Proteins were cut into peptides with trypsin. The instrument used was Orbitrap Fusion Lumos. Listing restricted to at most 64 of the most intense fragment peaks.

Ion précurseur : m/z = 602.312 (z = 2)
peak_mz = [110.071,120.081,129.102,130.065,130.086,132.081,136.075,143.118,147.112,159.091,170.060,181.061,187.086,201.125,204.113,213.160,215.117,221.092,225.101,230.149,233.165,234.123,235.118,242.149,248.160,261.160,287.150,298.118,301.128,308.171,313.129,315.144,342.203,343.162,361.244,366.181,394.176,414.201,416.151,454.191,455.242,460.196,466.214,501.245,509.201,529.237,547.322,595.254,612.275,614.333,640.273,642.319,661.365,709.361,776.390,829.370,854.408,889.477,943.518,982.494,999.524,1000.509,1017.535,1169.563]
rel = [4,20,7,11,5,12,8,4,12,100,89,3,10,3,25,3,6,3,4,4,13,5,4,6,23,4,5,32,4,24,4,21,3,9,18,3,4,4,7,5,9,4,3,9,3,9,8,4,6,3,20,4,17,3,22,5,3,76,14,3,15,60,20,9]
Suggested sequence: WQLDNWLTK
How sure: 99%
Modified residues: none
Matched intensity: 57%
Backbone bonds with an ion: 8 of 8
Explained peaks: 147.112 is y1 +K, 248.160 is y2 +T, 361.244 is y3 +L, 547.322 is y4 +W, 661.365 is y5 +N, 776.390 is y6 +D, 889.477 is y7 +L, 1017.535 is y8 +Q, 315.144 is b2 +WQ, 129.102 is y1-H2O, 130.086 is y1-NH3, 230.149 is y2-H2O, 999.524 is y8-H2O, 1000.509 is y8-NH3, 298.118 is b2-NH3, 640.273 is b5-NH3, 287.150 is a2, 242.149 is QL internal, 301.128 is NW internal, 343.162 is LDN internal, 529.237 is LDNW internal, 159.091 is imm W